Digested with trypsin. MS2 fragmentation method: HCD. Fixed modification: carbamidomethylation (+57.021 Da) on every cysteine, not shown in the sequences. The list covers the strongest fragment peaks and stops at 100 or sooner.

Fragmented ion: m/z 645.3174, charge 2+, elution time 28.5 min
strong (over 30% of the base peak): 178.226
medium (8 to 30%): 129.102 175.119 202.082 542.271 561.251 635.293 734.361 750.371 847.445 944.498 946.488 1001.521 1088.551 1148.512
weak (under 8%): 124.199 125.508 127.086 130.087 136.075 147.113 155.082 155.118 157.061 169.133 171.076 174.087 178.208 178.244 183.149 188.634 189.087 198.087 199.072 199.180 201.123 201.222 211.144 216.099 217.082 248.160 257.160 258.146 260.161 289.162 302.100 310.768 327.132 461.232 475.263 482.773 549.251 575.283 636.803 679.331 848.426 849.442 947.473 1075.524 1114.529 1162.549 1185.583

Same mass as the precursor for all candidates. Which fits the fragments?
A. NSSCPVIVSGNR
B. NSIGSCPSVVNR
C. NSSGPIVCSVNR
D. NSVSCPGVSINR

Best fit: C
Compare the matched b and y ions: 5 for A, 4 for B, 10 for C and 4 for D.

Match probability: 99%
Interpreted peaks: 174.087 (a2), 175.119 (y1), 202.082 (b2), 289.162 (y2), 475.263 (y4), 635.293 (y5), 636.803 (prec-NH3 2+), 734.361 (y6), 847.445 (y7), 944.498 (y8), 1001.521 (y9), 1088.551 (y10)